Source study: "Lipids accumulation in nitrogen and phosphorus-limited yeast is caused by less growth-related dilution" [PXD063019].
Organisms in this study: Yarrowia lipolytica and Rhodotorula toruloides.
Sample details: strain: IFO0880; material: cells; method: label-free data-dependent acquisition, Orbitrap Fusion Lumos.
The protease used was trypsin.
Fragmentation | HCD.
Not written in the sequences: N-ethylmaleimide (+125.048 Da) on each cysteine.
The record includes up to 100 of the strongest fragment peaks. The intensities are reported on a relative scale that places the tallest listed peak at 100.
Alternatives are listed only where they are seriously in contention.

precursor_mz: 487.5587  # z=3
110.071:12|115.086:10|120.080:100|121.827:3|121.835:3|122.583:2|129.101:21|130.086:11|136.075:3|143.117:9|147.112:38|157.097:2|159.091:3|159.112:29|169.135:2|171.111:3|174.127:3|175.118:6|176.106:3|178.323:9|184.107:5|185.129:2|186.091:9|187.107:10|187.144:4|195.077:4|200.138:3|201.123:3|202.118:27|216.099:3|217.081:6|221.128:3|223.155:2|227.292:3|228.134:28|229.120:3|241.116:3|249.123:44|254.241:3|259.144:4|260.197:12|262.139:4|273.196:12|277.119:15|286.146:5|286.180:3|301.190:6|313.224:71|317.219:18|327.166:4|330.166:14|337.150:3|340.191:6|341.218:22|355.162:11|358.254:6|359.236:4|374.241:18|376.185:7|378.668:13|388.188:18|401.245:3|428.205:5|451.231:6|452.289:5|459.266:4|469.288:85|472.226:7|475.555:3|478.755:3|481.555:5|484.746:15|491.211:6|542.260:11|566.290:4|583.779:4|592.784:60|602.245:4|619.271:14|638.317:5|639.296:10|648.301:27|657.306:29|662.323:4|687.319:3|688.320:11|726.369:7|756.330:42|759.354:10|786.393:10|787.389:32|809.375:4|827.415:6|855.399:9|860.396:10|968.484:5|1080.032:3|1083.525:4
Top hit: FETDLVHQDNDK
Estimated confidence: 99%
Monoisotopic mass: 1459.6579 Da; Matched intensity: 44%; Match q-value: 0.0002; Order taken from the database: none
Peak identities: H immonium at 110.07, F immonium at 120.08, y1-H2O at 129.10, y1-NH3 at 130.09, y1 at 147.11, int(DL-CO) at 201.12, int(TD) at 217.08, int(DL) at 229.12, a2 at 249.12, y2 at 262.14, b2 at 277.12, int(TDL) at 330.17, y3 at 376.19, y6++ at 378.67, y7++ at 428.21, prec-H2O+++ at 481.56, y8++ at 484.75, y4 at 491.21, y9++ at 542.26, y10-H2O++ at 583.78, y10++ at 592.78, y5-NH3 at 602.25, y5 at 619.27, y11-H2O++ at 648.30, y11++ at 657.31, y6 at 756.33, y7 at 855.40, y8 at 968.48